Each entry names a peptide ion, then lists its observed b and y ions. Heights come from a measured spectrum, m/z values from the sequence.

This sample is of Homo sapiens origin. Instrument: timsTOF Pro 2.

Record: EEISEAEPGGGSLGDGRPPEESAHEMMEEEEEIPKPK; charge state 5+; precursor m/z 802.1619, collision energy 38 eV
244.166 : 100 = y2 / 711.440 : 98 = y6 / 918.424 : 78 = b19^2 / 420.745 : 63 = y7^2 / 878.400 : 63 = y14^2 / 372.177 : 60 = b3
582.397 : 60 = y5 / 356.224 : 56 = y6^2 / 372.261 : 55 = y3 / 469.313 : 47 = y4 / 1021.956 : 43 = y17^2 / 588.251 : 40 = b5
1183.530 : 31 = y20^2 / 788.331 : 29 = b7 / 840.483 : 24 = y7 / 659.288 : 13 = b6 / 969.525 : 13 = y8

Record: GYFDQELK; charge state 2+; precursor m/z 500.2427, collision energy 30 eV
779.393 : 100 = y6 / 632.325 : 53 = y5 / 517.298 : 27 = y4 / 260.197 : 23 = y2 / 389.239 : 17 = y3 / 740.289 : 14 = b6
221.092 : 9 = b2 / 368.160 : 8 = b3

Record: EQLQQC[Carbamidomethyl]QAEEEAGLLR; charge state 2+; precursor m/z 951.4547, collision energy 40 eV
258.108 : 100 = b2 / 658.388 : 93 = y6 / 458.309 : 90 = y4 / 288.203 : 88 = y2 / 499.251 : 83 = b4 / 401.287 : 78 = y3
627.310 : 76 = b5 / 529.346 : 74 = y5 / 787.340 : 66 = b6 / 787.431 : 41 = y7 / 987.511 : 41 = y9 / 371.193 : 34 = b3
916.473 : 19 = y8 / 1275.600 : 19 = y11

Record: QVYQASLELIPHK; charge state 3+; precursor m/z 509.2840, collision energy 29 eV
381.224 : 100 = y3 / 391.198 : 50 = b3 / 677.325 : 35 = b6 / 607.393 : 34 = y5 / 736.435 : 31 = y6 / 425.263 : 27 = y7^2
849.519 : 27 = y7 / 590.293 : 26 = b5 / 649.859 : 26 = y11^2 / 494.309 : 24 = y4 / 468.779 : 23 = y8^2 / 568.327 : 22 = y10^2
504.298 : 22 = y9^2 / 690.370 : 21 = b12^2 / 936.551 : 19 = y8 / 519.256 : 12 = b4 / 1007.588 : 5 = y9

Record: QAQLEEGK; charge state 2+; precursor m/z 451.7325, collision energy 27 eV
462.219 : 100 = y4 / 575.304 : 91 = y5 / 204.134 : 82 = y2 / 333.177 : 79 = y3 / 774.399 : 71 = y7 / 328.162 : 33 = b3
703.362 : 28 = y6 / 756.352 : 24 = b7

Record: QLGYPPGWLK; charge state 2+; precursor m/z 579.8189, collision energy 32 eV
697.403 : 100 = y6 / 299.171 : 29 = b3 / 462.235 : 29 = b4 / 600.350 : 26 = y5 / 917.488 : 25 = y8 / 713.362 : 23 = b7
503.298 : 15 = y4 / 242.150 : 14 = b2 / 260.197 : 13 = y2 / 860.466 : 7 = y7 / 559.287 : 6 = b5 / 656.340 : 6 = b6
1012.525 : 6 = b9

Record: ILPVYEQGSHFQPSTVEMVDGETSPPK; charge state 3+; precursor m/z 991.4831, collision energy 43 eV
787.374 : 100 = y15^2 / 244.166 : 85 = y2 / 586.360 : 85 = b5 / 644.808 : 85 = y12^2 / 341.218 : 84 = y3 / 423.297 : 84 = b4
1496.753 : 72 = b13 / 529.298 : 65 = y5 / 1065.494 : 63 = y20^2 / 1373.637 : 63 = y25^2 / 715.362 : 51 = y7 / 1194.045 : 51 = y22^2
843.461 : 44 = b7 / 1036.983 : 41 = y19^2 / 227.175 : 40 = b2 / 830.389 : 35 = y8 / 324.228 : 34 = b3 / 851.404 : 34 = y16^2
428.250 : 29 = y4 / 929.457 : 15 = y9 / 1060.498 : 15 = y10

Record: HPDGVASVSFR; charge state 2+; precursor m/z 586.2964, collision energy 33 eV
666.357 : 100 = y6 / 822.447 : 89 = y8 / 235.119 : 67 = b2 / 1034.526 : 62 = y10 / 508.288 : 55 = y4 / 595.320 : 53 = y5
577.273 : 39 = b6 / 322.187 : 34 = y2 / 350.146 : 33 = b3 / 409.219 : 23 = y3 / 937.474 : 23 = y9 / 850.405 : 21 = b9
997.474 : 21 = b10 / 407.167 : 20 = b4 / 664.305 : 10 = b7 / 765.425 : 10 = y7 / 763.373 : 9 = b8

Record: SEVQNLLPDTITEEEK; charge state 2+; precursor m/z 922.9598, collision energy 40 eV
444.209 : 100 = b4 / 671.336 : 100 = b6 / 748.372 : 73 = y6 / 316.150 : 72 = b3 / 784.420 : 61 = b7 / 635.288 : 55 = y5
1061.500 : 50 = y9 / 405.198 : 42 = y3 / 558.252 : 36 = b5 / 849.420 : 19 = y7 / 1174.584 : 16 = y10